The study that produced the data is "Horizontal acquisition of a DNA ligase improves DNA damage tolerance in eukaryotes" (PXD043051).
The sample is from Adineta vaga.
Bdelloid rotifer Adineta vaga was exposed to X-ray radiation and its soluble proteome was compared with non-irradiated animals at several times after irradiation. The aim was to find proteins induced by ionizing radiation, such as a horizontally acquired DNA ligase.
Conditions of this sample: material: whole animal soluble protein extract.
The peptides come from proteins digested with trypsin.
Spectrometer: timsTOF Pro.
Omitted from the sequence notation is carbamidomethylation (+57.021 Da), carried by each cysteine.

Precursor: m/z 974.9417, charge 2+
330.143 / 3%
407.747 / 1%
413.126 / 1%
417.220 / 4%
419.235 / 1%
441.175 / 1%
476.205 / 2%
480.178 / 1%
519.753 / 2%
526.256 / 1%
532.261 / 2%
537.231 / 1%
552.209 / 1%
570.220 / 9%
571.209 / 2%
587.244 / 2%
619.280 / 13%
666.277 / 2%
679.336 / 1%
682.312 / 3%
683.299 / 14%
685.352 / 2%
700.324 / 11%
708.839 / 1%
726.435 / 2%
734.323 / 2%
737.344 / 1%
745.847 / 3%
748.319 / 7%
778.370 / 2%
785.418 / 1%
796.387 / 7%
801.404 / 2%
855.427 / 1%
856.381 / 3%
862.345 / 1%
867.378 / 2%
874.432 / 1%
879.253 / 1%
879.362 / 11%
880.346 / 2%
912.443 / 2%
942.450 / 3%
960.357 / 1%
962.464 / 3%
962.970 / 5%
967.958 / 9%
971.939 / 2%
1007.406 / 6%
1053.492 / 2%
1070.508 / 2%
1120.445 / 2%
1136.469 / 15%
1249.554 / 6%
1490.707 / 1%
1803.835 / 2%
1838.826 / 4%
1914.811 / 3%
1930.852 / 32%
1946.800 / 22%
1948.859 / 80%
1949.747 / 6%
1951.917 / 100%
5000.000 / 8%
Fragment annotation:
- 417.220: y3
- 619.280: y5
- 748.319: y6
- 879.362: y7
- 1007.406: y8
- 1136.469: y9
- 1249.554: y10
- 1490.707: y12
- 745.847: y12^2
- 867.378: y14^2
- 330.143: b3
- 587.244: b5
- 700.324: b6
- 942.450: b8
- 1070.508: b9
- 862.345: y7-NH3
- 737.344: y12-NH3^2
- 441.175: b4-H2O
- 570.220: b5-NH3
- 682.312: b6-H2O
- 683.299: b6-NH3
- 796.387: b7-NH3
- 1053.492: b9-NH3
- 1948.859: p
Potential peptides: {"QSNEQIIEQMESDNQR": 0.99}
Modified residues: none
Theoretical neutral mass: 1947.8592 Da
Intensity explained: 46%
Bond coverage: 11 of 15
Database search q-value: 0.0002
Observed mass: 1947.869 Da
Stretches of unproven order: Q1-S2, S12-D13, N14-R16